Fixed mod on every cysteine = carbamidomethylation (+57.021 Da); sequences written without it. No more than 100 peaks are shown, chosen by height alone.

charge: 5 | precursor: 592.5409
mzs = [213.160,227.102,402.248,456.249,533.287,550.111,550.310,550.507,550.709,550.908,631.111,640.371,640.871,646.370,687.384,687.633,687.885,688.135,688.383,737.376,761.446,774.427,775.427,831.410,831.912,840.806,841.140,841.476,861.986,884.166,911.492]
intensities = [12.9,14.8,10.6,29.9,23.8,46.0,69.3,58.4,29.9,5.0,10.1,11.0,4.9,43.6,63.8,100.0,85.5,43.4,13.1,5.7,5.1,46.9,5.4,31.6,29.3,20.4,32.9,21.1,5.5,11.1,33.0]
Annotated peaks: {"402.248": "y4", "533.287": "y5", "646.370": "y6", "774.427": "y7", "911.492": "y8", "456.249": "y8^2", "640.371": "y12^2", "840.806": "y24^3", "550.111": "y26^5", "213.160": "b2", "550.310": "y26^5 iso1", "550.507": "y26^5 iso2", "550.709": "y26^5 iso3", "640.871": "y12^2 iso1", "775.427": "y7 iso1", "841.140": "y24^3 iso1", "841.476": "y24^3 iso2"}
Proposed peptide: LVPEGIEGRVPYKGALAAIIHQLMGGLR (90%)
Formula: C134H224N38O35S
Precursor error: +1.5 ppm
Share of listed intensity explained: 54%
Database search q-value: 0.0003
Taxon: Pseudomonas putida
Order not fixed by the main ion series: L1-V2, P3-E4, G5-L16, A17-I20, G25-R28

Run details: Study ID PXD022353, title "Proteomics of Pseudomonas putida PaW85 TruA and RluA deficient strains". Sample from Pseudomonas putida KT2440. Cleaved with trypsin. The experiment used LTQ Orbitrap XL as its mass spectrometer.